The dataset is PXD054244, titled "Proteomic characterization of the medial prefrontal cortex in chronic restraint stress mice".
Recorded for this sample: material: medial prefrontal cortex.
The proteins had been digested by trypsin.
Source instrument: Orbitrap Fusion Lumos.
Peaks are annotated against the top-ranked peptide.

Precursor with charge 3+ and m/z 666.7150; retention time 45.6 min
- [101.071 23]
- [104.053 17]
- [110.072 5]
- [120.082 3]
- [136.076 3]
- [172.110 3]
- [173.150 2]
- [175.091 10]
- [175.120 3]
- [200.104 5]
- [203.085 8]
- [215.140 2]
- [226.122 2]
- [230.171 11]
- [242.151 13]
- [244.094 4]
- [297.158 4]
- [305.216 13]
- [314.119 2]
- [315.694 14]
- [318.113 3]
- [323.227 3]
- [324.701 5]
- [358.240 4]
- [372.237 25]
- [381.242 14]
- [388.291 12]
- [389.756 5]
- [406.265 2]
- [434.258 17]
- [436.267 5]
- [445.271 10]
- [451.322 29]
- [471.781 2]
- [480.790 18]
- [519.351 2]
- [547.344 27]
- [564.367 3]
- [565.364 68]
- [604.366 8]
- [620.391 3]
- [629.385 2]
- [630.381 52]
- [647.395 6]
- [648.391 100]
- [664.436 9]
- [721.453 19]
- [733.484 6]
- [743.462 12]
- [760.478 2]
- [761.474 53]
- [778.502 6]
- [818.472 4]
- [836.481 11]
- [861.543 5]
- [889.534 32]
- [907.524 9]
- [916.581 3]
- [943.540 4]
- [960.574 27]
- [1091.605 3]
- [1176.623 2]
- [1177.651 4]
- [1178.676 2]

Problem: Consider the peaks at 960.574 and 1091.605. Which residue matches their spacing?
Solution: Taking the difference yields 131.031, in agreement with methionine (M), residue mass 131.040.

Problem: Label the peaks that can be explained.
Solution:
648.391,b3
565.364,y2
761.474,b4
630.381,b3-H2O
889.534,b5
451.322,y1
547.344,b2
960.574,b6
101.071,Q immonium
721.453,y4
434.258,b1
104.053,M immonium
305.216,intact tag
242.151,int(LQ)
743.462,b4-H2O
836.481,y5
175.091,int(AM-CO)
664.436,y3
907.524,y6
203.085,int(AM)
733.484,a4
861.543,a5
200.104,int(QA)
244.094,int(ADG)
943.540,b6-NH3
818.472,y5-H2O
318.113,int(MAD)
172.110,int(QA-CO)
1091.605,b7
620.391,a3
215.140,int(LT)
519.351,a2
406.265,a1

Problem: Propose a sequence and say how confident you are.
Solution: (+304.21)-ELTLQAMADGVNK(+304.21)
Posterior probability: 99%

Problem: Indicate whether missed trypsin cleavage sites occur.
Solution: There are none.

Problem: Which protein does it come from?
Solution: Neuroendocrine convertase 2 (Pcsk2, P21661), residues 282 to 294.